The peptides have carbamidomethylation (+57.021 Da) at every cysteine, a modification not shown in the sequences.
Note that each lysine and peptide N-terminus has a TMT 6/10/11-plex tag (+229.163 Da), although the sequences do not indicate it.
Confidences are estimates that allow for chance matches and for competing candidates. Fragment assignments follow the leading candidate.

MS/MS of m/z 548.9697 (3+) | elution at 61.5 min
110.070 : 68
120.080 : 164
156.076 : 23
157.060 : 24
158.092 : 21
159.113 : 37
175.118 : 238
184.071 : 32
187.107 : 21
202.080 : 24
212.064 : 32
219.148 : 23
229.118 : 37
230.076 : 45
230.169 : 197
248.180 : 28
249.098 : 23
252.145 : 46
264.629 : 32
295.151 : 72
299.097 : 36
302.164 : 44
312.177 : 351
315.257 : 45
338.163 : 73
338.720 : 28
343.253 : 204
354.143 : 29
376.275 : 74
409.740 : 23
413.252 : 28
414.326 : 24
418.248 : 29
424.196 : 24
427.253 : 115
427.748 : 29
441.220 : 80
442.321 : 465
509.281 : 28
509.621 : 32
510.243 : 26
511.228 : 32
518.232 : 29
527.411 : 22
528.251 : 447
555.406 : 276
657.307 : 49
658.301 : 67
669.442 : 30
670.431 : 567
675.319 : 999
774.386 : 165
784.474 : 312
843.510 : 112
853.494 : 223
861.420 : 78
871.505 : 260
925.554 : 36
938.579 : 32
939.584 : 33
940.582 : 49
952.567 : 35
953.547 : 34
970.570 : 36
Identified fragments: 175.118: y1, 312.177: y2, 441.220: y3, 528.251: y4, 264.629: y4 2+, 675.319: y5, 338.163: y5 2+, 774.386: y6, 861.420: y7, 343.253: b1, 442.321: b2, 555.406: b3, 670.431: b4, 784.474: b5, 871.505: b6, 970.570: b7, 158.092: y1-NH3, 295.151: y2-NH3, 424.196: y3-NH3, 510.243: y4-H2O, 511.228: y4-NH3, 657.307: y5-H2O, 853.494: b6-H2O, 952.567: b7-H2O, 953.547: b7-NH3, 315.257: a1, 414.326: a2, 527.411: a3, 843.510: a6, 159.113: internal-SV-CO, 184.071: internal-NS-H2O, 187.107: internal-SV, 202.080: internal-NS, 229.118: internal-LD, 230.076: internal-DN, 110.070: immonium H, 120.080: immonium F, 230.169: intact tag
What it could be: {"IVLDNSVFSEHR": "99%"}
Modifications: only the fixed ones | Formula: C70[13C]4H118N19[15N]O22 | Monoisotopic mass: 1643.8834 Da | Precursor mass error: +2.3 ppm | Bond coverage: 11 of 11 | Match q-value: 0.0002 | Neutral mass: 1643.887 Da | Order not shown by the fragments: none

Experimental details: The study covers Homo sapiens and Mus musculus. Lysis, reduction/alkylation, SP3 trypsin digestion, TMT isobaric labelling, pooling, offline high pH reversed-phase fractionation; nanoLC C18 with DDA on Orbitrap Fusion Lumos, positive mode. The peptides come from proteins digested with trypsin. Fragmented using HCD.